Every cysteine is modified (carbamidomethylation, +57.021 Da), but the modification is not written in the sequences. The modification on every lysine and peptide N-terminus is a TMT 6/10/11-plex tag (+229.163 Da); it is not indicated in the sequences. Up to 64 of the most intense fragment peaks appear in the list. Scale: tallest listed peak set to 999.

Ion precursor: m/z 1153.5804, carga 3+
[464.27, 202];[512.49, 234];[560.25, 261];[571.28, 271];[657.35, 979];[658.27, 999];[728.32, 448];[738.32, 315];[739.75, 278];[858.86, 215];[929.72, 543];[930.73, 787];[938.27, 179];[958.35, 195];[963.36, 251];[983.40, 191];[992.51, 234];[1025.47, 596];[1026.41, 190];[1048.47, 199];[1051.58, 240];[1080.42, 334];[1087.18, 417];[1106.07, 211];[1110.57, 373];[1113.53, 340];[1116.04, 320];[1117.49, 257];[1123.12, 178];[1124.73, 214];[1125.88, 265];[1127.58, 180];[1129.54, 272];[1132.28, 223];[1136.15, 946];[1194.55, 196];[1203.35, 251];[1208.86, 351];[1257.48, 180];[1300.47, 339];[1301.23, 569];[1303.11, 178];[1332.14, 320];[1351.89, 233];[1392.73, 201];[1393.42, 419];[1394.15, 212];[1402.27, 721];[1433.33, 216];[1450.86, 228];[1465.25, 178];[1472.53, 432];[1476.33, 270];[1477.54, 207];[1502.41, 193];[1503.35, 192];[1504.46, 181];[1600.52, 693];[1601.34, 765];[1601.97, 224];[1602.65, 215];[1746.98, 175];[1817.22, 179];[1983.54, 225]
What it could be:
* LIDLEDSADVGDQPGEVGYSGSPAEAPPSK [90%]
Mods: only the fixed ones; Elemental formula: C144[13C]8H238N34[15N]2O55; Explained intensity: 35%; Cleavages seen: 12 of 29; From protein: RalBP1-associated Eps domain-containing protein 1 (REPS1, Q96D71); Location: 371-400; Taxon: Homo sapiens; Precursor neutral mass: 3457.719 Da
Ions assigned:
[464.27, 202] "none";[512.49, 234] "none";[560.25, 261] "y3";[571.28, 271] "b3";[657.35, 979] "y4";[658.27, 999] "none";[728.32, 448] "y5";[738.32, 315] "none";[739.75, 278] "none";[858.86, 215] "none";[929.72, 543] "y17^2";[930.73, 787] "none";[938.27, 179] "none";[958.35, 195] "none";[963.36, 251] "none";[983.40, 191] "none";[992.51, 234] "none";[1025.47, 596] "y8";[1026.41, 190] "y8 M+1";[1048.47, 199] "none";[1051.58, 240] "y19^2";[1080.42, 334] "y20^2";[1087.18, 417] "none";[1106.07, 211] "none";[1110.57, 373] "none";[1113.53, 340] "none";[1116.04, 320] "none";[1117.49, 257] "none";[1123.12, 178] "none";[1124.73, 214] "none";[1125.88, 265] "none";[1127.58, 180] "none";[1129.54, 272] "y21^2";[1132.28, 223] "none";[1136.15, 946] "none";[1194.55, 196] "none";[1203.35, 251] "none";[1208.86, 351] "none";[1257.48, 180] "none";[1300.47, 339] "b10";[1301.23, 569] "b24^2";[1303.11, 178] "none";[1332.14, 320] "none";[1351.89, 233] "none";[1392.73, 201] "b26-18^2";[1393.42, 419] "none";[1394.15, 212] "none";[1402.27, 721] "none";[1433.33, 216] "none";[1450.86, 228] "none";[1465.25, 178] "none";[1472.53, 432] "b12";[1476.33, 270] "none";[1477.54, 207] "none";[1502.41, 193] "y28^2";[1503.35, 192] "none";[1504.46, 181] "none";[1600.52, 693] "b13";[1601.34, 765] "b13 M+1";[1601.97, 224] "none";[1602.65, 215] "none";[1746.98, 175] "none";[1817.22, 179] "none";[1983.54, 225] "none"

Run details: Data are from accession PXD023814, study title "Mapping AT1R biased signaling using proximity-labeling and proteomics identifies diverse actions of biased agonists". Source species: Homo sapiens. Conditions of this sample: material: cells (streptavidin-enriched proximity-labeled proteins); genotype: doxycycline-inducible AT1R-APEX overexpression; extract: biotin-streptavidin enrichment; method: TMT multiplexed labeling, Orbitrap. Enzyme used for proteolysis: trypsin. The fragmentation method was CID. Fragments were measured at unit resolution, so match them within 0.5 m/z.